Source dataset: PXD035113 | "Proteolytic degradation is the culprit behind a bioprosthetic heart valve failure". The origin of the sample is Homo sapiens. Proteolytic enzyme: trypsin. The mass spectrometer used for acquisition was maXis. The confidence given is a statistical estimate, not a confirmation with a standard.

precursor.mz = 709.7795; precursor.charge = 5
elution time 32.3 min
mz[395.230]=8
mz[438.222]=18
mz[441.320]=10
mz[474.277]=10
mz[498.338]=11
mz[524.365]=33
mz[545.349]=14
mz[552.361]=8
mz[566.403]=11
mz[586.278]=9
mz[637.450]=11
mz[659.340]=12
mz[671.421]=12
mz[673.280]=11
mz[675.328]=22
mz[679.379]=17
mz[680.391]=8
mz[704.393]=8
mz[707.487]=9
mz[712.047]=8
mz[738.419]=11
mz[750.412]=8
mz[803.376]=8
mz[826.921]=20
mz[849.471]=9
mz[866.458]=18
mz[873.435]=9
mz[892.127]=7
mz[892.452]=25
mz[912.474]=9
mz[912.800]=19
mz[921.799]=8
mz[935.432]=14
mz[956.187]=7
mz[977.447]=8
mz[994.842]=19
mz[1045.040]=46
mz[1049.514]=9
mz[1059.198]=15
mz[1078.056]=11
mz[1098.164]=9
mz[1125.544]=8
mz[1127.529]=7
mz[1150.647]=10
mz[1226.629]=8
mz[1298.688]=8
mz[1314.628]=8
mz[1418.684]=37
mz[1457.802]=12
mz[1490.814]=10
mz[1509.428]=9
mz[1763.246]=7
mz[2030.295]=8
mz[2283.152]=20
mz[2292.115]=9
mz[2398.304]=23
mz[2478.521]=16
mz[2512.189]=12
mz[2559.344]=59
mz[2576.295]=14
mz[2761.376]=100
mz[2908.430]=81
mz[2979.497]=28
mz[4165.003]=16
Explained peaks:
2761.376 → y24
2908.430 → y25
2559.344 → y22
1045.040 → y19²⁺
2979.497 → y26
2283.152 → y20
679.379 → y6
1059.198 → y28³⁺
637.450 → b6
566.403 → b5
704.393 → y13²⁺
892.127 → y23³⁺
956.187 → b25³⁺
Candidate peptides: {"LKKPVAFSDYIH(cam)PVC(cam)LPDRETAASLLQAGYK": "speculative", "LKKPVAFSD(cam)YIHPVC(cam)LPDRETAASLLQAGYK": "speculative"}
The peaks do not settle the modification site.